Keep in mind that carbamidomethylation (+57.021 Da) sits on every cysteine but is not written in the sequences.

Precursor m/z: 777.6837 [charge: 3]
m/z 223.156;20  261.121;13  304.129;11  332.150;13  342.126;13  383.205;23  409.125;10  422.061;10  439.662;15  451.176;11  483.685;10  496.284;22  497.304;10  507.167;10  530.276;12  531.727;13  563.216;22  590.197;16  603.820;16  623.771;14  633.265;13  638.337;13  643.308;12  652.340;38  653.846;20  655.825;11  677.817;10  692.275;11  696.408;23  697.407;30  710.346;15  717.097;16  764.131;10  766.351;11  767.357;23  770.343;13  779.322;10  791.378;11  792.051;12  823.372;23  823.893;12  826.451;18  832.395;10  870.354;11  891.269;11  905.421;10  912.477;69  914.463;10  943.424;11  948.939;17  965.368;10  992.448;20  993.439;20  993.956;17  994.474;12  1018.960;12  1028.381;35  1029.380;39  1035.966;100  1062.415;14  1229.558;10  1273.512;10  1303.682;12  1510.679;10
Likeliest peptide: M(ox)LSSSFEDDPFFSESILAHR
Probability: 99%
Modified residues: oxidation on M1 | Calculated monoisotopic mass: 2330.0525 Da | Intensity explained: 45% | Precursor neutral mass: 2330.029 Da | Order not shown by the fragments: M1-L2, F6-E7, S13-E14, S15-L17, A18-R20
Ion assignments:
  1035.966 y18^2
  912.477 y8
  1029.380 b9 13C
  652.340 y11^2
  1028.381 b9
  383.205 y3
  767.357 y13^2
  823.372 y14-NH3^2
  696.408 y6
  992.448 y17^2
  948.939 y16^2
  603.820 y10^2
  261.121 b2
  530.276 y9^2
  1303.682 y11
  451.176 internal SSFE
  905.421 y15^2
  507.167 internal FEDD

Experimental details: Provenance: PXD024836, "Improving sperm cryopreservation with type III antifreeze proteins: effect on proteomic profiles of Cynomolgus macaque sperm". Experimental condition: organism: Macaca fascicularis; material: sperm. For digestion, trypsin was used. Acquisition instrument: timsTOF Pro.